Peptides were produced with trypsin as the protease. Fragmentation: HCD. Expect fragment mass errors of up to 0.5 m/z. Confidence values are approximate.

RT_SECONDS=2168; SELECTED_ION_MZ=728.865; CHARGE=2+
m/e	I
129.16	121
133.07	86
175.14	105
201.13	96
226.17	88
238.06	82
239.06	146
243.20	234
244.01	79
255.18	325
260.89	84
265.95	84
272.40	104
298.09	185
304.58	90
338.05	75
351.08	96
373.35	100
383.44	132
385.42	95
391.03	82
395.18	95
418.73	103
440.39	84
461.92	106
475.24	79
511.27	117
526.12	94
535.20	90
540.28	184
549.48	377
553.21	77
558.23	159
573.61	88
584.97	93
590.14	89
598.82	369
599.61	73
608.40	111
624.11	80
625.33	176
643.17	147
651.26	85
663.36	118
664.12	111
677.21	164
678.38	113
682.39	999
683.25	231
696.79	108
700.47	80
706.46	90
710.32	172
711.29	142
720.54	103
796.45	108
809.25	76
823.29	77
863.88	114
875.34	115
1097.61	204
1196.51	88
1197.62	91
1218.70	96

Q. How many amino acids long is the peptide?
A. 13 residues in total.

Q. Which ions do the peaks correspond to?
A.
1218.70,y11
239.06,b2 +TH
395.18,b3 +R
677.21,b6 +GPQ
1097.61,b10
1196.51,b11 +V
598.82,b11^2+
243.20,y2-H2O
558.23,y5-H2O
549.48,b5 or b10^2+

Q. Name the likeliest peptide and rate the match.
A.
1. THRGPQFGSEVEL (99%)

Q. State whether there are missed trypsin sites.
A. The peptide has 1, after R3.